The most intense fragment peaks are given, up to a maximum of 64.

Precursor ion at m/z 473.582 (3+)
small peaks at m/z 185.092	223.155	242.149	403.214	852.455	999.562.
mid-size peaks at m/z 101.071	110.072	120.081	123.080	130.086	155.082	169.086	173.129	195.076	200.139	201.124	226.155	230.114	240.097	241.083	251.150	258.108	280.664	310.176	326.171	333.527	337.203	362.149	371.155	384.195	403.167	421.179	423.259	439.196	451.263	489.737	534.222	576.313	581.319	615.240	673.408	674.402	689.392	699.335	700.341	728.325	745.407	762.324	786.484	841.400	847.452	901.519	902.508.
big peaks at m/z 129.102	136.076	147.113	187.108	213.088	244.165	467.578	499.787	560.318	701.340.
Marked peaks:
  147.113 y1
  310.176 y2
  423.259 y3
  560.318 y4
  280.664 y4^2+
  673.408 y5
  337.203 y5^2+
  786.484 y6
  901.519 y7
  451.263 y7^2+
  499.787 y8^2+
  333.527 y8^3+
  581.319 y9^2+
  258.108 b2
  129.102 y1-H2O
  130.086 y1-NH3
  240.097 b2-H2O
  241.083 b2-NH3
  403.167 b3-H2O
  615.240 b5-H2O
  728.325 b6-H2O
  841.400 b7-H2O
  489.737 b8-H2O^2+
  101.071 a1
  230.114 a2
  467.578 precursor-H2O^3+
  185.092 int PD-CO
  213.088 int PD
  223.155 int IH-CO
  251.150 int IH
  326.171 int PDL
  576.313 int PDLIH
  110.072 imm H
  136.076 imm Y
Proposed sequence: QEYPDLIHIYK
Est. probability: 99%
PTMs: none
Formula: C67H99N15O19

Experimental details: Material from Homo sapiens was analysed. Experimental condition: strain: U2OS; treatment: untreated; time: 0 h; extract: His10-SUMO-2 conjugate purification (denaturing). Fragmentation method: HCD.